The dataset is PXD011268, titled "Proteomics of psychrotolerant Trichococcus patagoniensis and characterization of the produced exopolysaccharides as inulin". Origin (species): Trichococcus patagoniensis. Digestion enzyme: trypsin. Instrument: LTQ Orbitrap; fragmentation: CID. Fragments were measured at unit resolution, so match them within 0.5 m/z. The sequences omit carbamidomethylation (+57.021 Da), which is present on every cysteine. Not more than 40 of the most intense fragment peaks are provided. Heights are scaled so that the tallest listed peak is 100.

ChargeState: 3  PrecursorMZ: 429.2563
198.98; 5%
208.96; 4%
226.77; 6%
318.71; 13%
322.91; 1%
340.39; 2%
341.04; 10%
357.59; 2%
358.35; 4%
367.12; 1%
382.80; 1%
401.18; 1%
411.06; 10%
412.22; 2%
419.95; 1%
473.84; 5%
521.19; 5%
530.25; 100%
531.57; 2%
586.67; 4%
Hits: {"LILSVDHLTFK": "very likely"}
Monoisotopic mass: 1284.7442 Da
Backbone bonds with an ion: 2 of 10
Species: Trichococcus patagoniensis
Observed mass: 1284.747 Da
Identified fragments:
- y8^2, 473.84
- y9^2, 530.25